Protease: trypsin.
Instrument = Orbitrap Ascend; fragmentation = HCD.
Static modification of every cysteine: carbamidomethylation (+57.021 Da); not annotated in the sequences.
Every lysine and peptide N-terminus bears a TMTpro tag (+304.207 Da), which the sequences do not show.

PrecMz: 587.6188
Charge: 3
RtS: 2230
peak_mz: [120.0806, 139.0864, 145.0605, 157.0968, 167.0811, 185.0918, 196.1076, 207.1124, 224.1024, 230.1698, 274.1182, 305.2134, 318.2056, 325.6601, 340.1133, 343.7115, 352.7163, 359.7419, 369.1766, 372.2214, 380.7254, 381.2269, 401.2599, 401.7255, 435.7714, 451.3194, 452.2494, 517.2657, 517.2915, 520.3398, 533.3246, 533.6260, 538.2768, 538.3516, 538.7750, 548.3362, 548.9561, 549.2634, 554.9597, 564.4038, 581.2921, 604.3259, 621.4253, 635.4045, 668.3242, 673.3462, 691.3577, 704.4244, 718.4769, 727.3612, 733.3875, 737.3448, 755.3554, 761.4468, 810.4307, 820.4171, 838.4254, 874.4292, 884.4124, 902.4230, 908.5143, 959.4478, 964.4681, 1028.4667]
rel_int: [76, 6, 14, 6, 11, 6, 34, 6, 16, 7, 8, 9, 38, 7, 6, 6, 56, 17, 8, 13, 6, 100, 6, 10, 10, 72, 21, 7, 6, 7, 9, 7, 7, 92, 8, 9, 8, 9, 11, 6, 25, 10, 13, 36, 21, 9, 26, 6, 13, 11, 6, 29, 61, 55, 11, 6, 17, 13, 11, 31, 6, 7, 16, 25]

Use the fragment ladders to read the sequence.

Charge 3+ and m/z 587.6188 put the neutral mass of the precursor at 1759.835 Da.

Here is the y series, read from the C-terminus and starting from water plus a proton (19.018):
y1 451.3194: +432.3016 = K(+304.21)
y2 538.3516: +87.0322 = S
y3 635.4045: +97.0529 = P
Mass difference, last y ion to MH+: 1125.44 = an open gap

Series: b; read from: N-terminus; start: a proton (1.007):
b1 452.2494: +451.2421 = M(+15.99) with the terminal +304.21
b2 581.2921: +129.0427 = E
b3 668.3242: +87.0321 = S
b4 755.3554: +87.0312 = S
b5 902.4230: +147.0676 = F
b6 959.4478: +57.0248 = G

The complement of y 635.4045 lies 167.00 from b 959.4478: S(+79.97)

The peptide matched here is M[Oxidation]ESSFGS[Phospho]PSK; its mass is calculated as 1759.835 Da.

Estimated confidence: 0.99
Ion assignments:
120.0806  Imm-F
157.0968  int. PS-28
167.0811  int. PS-18
185.0918  int. PS
305.2134  tag ion
318.2056  y3(2+)
352.7163  y4-98(2+)
381.2269  y5-98(2+)
451.3194  y1
452.2494  b1
517.2915  b2-64
520.3398  y2-18
538.3516  y2
554.9597  parent-98(3+)
581.2921  b2
604.3259  b3-64
635.4045  y3
668.3242  b3
691.3577  b4-64
704.4244  y4-98
727.3612  a4
737.3448  b4-18
755.3554  b4
761.4468  y5-98
838.4254  b5-64
874.4292  a5
884.4124  b5-18
902.4230  b5
908.5143  y6-98
959.4478  b6
1028.4667  b7-98